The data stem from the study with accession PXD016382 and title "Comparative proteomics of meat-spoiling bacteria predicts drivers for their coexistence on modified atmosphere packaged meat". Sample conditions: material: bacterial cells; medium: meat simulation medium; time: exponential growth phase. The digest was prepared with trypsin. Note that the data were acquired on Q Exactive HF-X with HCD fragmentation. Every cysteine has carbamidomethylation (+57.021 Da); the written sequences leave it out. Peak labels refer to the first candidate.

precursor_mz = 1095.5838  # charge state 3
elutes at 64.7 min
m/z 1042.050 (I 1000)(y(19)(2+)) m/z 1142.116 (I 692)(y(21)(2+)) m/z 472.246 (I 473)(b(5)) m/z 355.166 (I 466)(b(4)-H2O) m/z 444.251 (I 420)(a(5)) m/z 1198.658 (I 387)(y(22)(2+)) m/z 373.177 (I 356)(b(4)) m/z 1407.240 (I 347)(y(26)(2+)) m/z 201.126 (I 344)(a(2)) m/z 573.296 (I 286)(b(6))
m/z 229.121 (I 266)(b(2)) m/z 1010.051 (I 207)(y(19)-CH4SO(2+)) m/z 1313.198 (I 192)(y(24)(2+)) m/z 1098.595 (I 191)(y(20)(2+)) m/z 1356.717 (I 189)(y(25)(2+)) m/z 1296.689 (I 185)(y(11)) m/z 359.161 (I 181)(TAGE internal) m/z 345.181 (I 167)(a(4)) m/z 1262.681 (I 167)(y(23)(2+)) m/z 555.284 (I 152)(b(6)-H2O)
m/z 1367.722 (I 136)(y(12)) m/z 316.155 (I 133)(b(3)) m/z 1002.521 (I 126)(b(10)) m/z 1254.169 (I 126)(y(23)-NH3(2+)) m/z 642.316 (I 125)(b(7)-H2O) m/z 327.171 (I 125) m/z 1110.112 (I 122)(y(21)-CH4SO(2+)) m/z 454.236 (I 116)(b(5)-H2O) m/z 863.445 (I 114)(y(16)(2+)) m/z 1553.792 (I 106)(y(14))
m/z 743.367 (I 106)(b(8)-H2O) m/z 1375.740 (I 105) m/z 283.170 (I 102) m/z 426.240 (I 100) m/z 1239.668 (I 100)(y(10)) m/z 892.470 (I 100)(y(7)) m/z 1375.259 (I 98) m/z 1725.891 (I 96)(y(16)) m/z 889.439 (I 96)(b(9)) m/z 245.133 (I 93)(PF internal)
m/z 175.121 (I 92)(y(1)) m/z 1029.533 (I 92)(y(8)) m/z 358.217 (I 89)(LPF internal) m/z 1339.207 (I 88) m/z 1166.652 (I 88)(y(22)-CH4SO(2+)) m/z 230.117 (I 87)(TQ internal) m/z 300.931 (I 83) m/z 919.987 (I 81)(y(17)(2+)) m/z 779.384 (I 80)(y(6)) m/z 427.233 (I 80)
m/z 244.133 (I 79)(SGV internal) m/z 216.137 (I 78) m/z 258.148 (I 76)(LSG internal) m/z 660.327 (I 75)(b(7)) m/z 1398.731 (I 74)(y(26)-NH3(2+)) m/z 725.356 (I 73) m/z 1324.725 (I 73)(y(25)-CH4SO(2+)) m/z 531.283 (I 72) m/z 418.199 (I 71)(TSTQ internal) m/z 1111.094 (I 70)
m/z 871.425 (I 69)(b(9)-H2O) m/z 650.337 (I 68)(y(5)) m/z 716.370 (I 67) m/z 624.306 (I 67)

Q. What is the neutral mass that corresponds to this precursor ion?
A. 3283.730 Da, which is the difference m/z − 1.00728 multiplied by 3.

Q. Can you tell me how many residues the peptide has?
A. 31 residues.

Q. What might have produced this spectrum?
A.
1) DLSGVTSTQISLPFITAGEAGPLHLEM(ox)NLTR (0.99)

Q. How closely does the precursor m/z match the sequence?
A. The calculated value is m/z 1095.5659, and the resulting error is +16.3 ppm.

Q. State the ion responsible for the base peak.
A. The ion y(19)(2+) accounts for m/z 1042.050: the last 19 residues (PFITAGEAGPLHLEMNLTR), charge 2+.

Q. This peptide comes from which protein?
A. Chaperone protein DnaK (dnaK, A0AAW8R8X6, Carnobacterium divergens), residues 243 to 273; the same sequence is also encoded elsewhere (other genes: 1).

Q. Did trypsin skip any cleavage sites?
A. No missed cleavages.